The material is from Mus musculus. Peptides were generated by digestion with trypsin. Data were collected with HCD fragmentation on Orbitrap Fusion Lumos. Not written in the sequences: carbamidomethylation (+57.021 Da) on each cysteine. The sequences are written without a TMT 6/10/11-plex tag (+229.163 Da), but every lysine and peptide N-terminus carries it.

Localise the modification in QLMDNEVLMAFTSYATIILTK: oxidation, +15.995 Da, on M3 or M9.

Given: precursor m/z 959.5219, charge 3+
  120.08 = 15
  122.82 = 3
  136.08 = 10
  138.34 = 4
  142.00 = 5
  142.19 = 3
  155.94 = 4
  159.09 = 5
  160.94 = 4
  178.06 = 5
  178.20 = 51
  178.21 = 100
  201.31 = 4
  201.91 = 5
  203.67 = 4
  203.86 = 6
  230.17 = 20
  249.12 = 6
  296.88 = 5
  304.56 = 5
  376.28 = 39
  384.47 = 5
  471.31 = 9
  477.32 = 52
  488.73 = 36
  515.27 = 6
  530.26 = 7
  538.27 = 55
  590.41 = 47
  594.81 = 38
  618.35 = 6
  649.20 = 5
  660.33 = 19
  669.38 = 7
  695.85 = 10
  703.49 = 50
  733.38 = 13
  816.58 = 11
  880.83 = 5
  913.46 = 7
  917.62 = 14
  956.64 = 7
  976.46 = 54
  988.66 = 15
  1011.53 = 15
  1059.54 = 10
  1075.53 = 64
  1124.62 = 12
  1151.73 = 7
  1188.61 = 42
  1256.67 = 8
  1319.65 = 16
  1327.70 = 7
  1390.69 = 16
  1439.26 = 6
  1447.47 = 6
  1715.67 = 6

QLM(+15.99)DNEVLMAFTSYATIILTK, modified at M3. With the modification on M3 there is a fit to b6+ at 976.46, b7+ at 1075.53 and b8+ at 1188.61; with it on M9 there is not.

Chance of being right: 0.99
Ion assignments:
1075.53: b7+
976.46: b6+
477.32: y2+
703.49: y4+
590.41: y3+
1188.61: b8+
376.28: y1+
230.17: whole tag
1319.65: b9+
1390.69: b10+
1011.53: b7-CH4SO+
120.08: imm(F)
988.66: y7+
917.62: y6+
733.38: b4+
1124.62: b8-CH4SO+
816.58: y5+
136.08: imm(Y)
471.31: b2+
669.38: b4-CH4SO+
1151.73: y8+
249.12: internal FT
618.35: b3+